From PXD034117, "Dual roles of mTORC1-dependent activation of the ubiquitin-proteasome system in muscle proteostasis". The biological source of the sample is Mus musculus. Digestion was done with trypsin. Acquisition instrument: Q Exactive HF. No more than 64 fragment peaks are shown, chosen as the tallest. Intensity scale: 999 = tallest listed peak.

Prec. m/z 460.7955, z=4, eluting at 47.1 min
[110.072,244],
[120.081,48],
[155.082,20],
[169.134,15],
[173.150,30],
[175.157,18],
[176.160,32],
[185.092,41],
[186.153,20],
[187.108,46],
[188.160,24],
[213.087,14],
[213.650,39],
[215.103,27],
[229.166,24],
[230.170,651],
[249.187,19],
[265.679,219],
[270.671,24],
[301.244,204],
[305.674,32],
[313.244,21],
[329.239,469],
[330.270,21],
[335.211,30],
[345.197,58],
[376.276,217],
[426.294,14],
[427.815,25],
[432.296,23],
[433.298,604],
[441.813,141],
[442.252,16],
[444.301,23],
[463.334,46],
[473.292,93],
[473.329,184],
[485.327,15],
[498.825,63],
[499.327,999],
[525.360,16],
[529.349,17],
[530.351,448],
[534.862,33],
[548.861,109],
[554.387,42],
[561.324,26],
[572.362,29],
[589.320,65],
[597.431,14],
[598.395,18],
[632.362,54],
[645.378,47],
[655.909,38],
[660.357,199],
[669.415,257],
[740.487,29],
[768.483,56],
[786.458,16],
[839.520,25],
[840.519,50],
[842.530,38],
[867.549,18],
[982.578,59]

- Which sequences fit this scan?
  [+229.1629]-VPVK[+229.1629]DVVDPGK[+229.1629] (99%)

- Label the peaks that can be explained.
  155.082 = internal-PG; 185.092 = internal-DP-CO; 187.108 = internal-DV-CO; 213.087 = internal-DP; 215.103 = internal-DV; 230.170 = whole tag; 265.679 = y3++; 301.244 = a1; 329.239 = b1; 376.276 = y1; 426.294 = b2; 433.298 = y2; 441.813 = b4++; 473.292 = internal-K[+229.1629]D; 499.327 = b5++; 525.360 = b3; 530.351 = y3; 548.861 = b6++; 554.387 = internal-PVK[+229.1629]; 572.362 = internal-VK[+229.1629]D; 598.395 = b7++; 645.378 = y4; 655.909 = b8++; 669.415 = internal-PVK[+229.1629]D; 768.483 = internal-PVK[+229.1629]DV; 867.549 = internal-PVK[+229.1629]DVV

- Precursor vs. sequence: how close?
  Since the calculated m/z is 460.7932, the error works out to +4.9 ppm.